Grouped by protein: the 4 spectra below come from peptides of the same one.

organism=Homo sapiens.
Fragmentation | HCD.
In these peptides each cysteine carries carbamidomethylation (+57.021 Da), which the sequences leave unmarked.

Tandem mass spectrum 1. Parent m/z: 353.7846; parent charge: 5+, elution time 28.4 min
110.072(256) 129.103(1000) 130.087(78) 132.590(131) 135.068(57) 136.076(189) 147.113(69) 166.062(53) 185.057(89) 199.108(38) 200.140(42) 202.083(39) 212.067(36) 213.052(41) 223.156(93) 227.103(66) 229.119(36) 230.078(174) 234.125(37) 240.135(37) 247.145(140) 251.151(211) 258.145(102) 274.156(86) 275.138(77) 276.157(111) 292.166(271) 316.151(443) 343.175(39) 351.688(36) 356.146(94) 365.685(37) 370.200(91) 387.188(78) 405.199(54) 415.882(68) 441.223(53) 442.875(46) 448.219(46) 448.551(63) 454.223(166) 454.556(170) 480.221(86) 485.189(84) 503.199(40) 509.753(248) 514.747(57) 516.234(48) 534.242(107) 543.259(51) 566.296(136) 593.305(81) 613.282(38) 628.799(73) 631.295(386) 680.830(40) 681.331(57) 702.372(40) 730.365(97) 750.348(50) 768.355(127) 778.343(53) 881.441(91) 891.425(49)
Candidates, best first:
1. KYLDNIHLHPEEEK (firm)
Identified fragments: 110.07 -> immonium H, 129.10 -> y1-H2O, 130.09 -> y1-NH3, 136.08 -> immonium Y, 147.11 -> y1, 199.11 -> internal PE-CO, 202.08 -> internal DN-CO, 223.16 -> internal IH-CO, 227.10 -> internal PE, 229.12 -> internal LD, 230.08 -> internal DN, 251.15 -> internal IH, 258.15 -> y2-H2O, 274.16 -> b2-H2O, 275.14 -> b2-NH3, 276.16 -> y2, 292.17 -> b2, 316.15 -> y5++, 356.15 -> internal PEE, 387.19 -> y3-H2O, 405.20 -> y3, 415.88 -> y10+++, 441.22 -> y7++, 454.22 -> y11+++, 454.56 -> y11+++ iso1, 480.22 -> internal DNIH, 485.19 -> internal PEEE, 509.75 -> y8++, 516.23 -> y4-H2O, 534.24 -> y4, 566.30 -> y9++, 613.28 -> y5-H2O, 631.30 -> y5, 680.83 -> y11++, 681.33 -> y11++ iso1, 750.35 -> y6-H2O, 768.36 -> y6, 881.44 -> y7

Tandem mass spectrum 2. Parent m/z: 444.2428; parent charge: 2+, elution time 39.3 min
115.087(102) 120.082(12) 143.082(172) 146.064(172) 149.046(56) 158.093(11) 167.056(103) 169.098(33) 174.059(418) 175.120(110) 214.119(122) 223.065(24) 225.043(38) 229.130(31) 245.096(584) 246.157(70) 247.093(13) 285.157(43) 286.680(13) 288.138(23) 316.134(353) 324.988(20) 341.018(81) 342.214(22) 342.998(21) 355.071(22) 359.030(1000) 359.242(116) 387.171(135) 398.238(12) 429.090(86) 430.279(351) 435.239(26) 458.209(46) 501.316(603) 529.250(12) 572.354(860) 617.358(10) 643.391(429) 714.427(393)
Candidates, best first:
1. (ac)-MAAAAALAR (firm)
Identified fragments: 115.09 -> internal AA-CO, 143.08 -> internal AA, 146.06 -> a1, 158.09 -> y1-NH3, 174.06 -> b1, 175.12 -> y1, 214.12 -> internal AAA, 229.13 -> y2-NH3, 245.10 -> b2, 246.16 -> y2, 285.16 -> internal AAAA, 286.68 -> y6++, 288.14 -> a3, 316.13 -> b3, 342.21 -> y3-NH3, 359.24 -> y3, 387.17 -> b4, 430.28 -> y4, 435.24 -> parent-H2O++, 458.21 -> b5, 501.32 -> y5, 529.25 -> b6, 572.35 -> y6, 643.39 -> y7, 714.43 -> y8

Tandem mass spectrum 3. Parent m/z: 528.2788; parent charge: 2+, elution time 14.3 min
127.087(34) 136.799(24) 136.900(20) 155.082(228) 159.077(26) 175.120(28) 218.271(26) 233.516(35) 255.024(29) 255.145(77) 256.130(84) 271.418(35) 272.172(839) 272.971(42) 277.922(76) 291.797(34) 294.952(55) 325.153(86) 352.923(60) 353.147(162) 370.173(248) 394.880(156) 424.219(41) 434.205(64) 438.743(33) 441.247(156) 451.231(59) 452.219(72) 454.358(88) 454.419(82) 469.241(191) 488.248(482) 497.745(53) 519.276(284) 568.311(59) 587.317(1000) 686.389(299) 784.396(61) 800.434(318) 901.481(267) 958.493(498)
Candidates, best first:
1. PGTNVVSEPR (firm)
Identified fragments: 127.09 -> a2, 155.08 -> b2, 159.08 -> internal GT, 175.12 -> y1, 255.15 -> y2-NH3, 256.13 -> b3, 272.17 -> y2, 353.15 -> b4-NH3, 370.17 -> b4, 441.25 -> a5, 451.23 -> b5-H2O, 452.22 -> b5-NH3, 469.24 -> b5, 488.25 -> y4, 519.28 -> parent-H2O++, 568.31 -> b6, 587.32 -> y5, 686.39 -> y6, 784.40 -> b8, 800.43 -> y7, 901.48 -> y8, 958.49 -> y9

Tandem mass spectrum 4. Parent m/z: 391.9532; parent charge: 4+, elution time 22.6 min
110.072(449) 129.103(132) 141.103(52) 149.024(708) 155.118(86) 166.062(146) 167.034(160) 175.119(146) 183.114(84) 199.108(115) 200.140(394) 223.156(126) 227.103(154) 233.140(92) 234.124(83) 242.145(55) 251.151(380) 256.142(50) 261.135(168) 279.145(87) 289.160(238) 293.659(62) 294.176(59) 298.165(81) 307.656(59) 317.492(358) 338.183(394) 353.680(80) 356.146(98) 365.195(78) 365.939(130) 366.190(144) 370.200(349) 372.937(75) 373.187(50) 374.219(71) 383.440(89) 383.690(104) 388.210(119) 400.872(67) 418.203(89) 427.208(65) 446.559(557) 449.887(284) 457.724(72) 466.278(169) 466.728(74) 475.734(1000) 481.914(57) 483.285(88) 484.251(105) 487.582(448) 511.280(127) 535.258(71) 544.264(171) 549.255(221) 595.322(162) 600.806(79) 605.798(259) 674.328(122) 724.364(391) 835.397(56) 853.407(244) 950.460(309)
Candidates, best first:
1. NIHLHPEEEKYR (firm)
Identified fragments: 110.07 -> immonium H, 175.12 -> y1, 199.11 -> internal PE-CO, 200.14 -> a2, 223.16 -> internal IH-CO, 227.10 -> internal PE, 251.15 -> internal IH, 289.16 -> y4-H2O++, 298.17 -> y4++, 317.49 -> y7+++, 338.18 -> y2, 353.68 -> y5-H2O++, 356.15 -> internal PEE, 365.20 -> b3, 388.21 -> internal HLH, 400.87 -> y9+++, 418.20 -> y6-H2O++, 427.21 -> y6++, 446.56 -> y10+++, 466.28 -> y3, 466.73 -> y7-H2O++, 475.73 -> y7++, 484.25 -> y11+++, 535.26 -> y8-H2O++, 544.26 -> y8++, 595.32 -> y4, 600.81 -> y9++, 605.80 -> b10-NH3++, 724.36 -> y5, 835.40 -> y6-H2O, 853.41 -> y6, 950.46 -> y7

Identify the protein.
UBX domain-containing protein 6 (UBXN6, Q9BZV1).

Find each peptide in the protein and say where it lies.
MAAAAALAR (54-62), PGTNVVSEPR (100-109), KYLDNIHLHPEEEK (180-193), NIHLHPEEEKYR (184-195).

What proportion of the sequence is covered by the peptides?
Coverage 8% (35/441 residues).